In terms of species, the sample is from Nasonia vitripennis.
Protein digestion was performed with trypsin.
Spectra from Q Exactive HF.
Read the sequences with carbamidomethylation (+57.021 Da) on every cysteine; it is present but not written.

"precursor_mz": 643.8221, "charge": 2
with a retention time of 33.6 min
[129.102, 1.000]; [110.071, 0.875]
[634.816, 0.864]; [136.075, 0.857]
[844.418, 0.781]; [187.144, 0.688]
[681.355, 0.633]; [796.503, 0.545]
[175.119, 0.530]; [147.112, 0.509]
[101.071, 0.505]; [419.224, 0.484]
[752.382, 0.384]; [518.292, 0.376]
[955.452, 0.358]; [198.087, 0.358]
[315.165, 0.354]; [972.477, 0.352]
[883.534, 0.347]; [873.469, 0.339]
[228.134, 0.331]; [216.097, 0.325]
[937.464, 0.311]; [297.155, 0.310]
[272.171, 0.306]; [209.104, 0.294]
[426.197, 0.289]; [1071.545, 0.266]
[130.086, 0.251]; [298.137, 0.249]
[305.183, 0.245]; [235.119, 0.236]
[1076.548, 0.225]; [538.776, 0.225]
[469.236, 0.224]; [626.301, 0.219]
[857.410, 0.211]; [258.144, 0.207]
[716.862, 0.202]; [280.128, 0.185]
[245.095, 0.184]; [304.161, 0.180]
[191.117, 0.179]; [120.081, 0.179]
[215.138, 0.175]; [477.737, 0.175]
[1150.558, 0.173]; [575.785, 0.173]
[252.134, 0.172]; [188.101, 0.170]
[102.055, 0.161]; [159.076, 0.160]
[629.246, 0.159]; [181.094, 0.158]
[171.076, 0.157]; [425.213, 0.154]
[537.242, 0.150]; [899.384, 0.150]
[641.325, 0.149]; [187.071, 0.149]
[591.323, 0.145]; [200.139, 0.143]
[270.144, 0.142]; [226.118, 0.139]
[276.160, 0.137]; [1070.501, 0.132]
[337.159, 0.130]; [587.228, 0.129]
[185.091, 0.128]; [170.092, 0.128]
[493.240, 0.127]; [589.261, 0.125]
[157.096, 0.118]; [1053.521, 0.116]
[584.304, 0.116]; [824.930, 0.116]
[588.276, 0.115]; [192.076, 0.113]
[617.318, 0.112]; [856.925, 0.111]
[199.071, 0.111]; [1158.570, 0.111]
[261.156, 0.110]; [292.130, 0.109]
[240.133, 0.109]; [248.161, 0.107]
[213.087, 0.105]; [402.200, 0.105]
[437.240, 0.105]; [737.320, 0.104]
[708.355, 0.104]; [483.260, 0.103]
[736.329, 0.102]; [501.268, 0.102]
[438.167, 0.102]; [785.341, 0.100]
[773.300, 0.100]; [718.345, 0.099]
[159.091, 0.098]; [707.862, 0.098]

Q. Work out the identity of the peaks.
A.
y1: 147.112
y2: 248.161
y3: 305.183
y4: 419.224
y5: 518.292
y6: 681.355
y7: 844.418
y8: 972.477
y9: 1071.545
y10: 1158.570
b2: 216.097
b3: 315.165
y1-H2O: 129.102
y1-NH3: 130.086
y4-NH3: 402.200
y5-NH3: 501.268
y8-NH3: 955.452
y8-H2O^2: 477.737
b2-H2O: 198.087
b2-NH3: 199.071
b3-H2O: 297.155
b3-NH3: 298.137
b4-H2O: 425.213
b4-NH3: 426.197
b5-H2O: 588.276
b5-NH3: 589.261
a1: 101.071
a2: 188.101
precursor-H2O^2: 634.816
int(GT): 159.076
int(VQ-CO): 200.139
int(VQ): 228.134
int(QY): 292.130
Y immonium: 136.075

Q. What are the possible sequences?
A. QSVQYYVNGTK (confidence 99%)

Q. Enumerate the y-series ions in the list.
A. y1, y2, y3, y4, y5, y6, y7, y8, y9 and y10.